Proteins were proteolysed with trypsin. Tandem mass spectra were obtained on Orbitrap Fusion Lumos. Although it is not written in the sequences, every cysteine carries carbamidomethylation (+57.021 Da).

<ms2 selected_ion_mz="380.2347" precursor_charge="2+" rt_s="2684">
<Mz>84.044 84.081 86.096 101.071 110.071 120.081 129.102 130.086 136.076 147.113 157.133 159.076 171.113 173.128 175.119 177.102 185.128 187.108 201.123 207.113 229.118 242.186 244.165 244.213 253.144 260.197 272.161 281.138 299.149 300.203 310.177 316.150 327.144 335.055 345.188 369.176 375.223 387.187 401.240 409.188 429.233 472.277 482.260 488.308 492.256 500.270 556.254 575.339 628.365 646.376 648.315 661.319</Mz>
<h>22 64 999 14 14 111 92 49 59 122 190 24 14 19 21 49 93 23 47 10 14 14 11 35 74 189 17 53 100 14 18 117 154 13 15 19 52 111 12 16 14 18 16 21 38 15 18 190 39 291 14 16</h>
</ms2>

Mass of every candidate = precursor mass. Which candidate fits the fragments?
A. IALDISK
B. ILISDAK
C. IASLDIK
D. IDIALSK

C, sequence IASLDIK. Count of matched b and y ions: 4 for A, 2 for B, 9 for C and 3 for D.

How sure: near certain, 99%
Peaks accounted for:
84.081 K-NH3 immonium
86.096 L/I immonium
129.102 y(1)-H2O
130.086 y(1)-NH3
147.113 y(1)
157.133 a(2)
159.076 int. AS
173.128 int. SL-CO
185.128 b(2)
201.123 int. SL
229.118 int. LD
242.186 y(2)-H2O
244.165 a(3)
260.197 y(2)
272.161 b(3)
316.150 int. SLD
375.223 y(3)
387.187 int. ASLD
429.233 int. SLDI
472.277 a(5)
482.260 b(5)-H2O
488.308 y(4)
500.270 b(5)
575.339 y(5)
628.365 y(6)-H2O
646.376 y(6)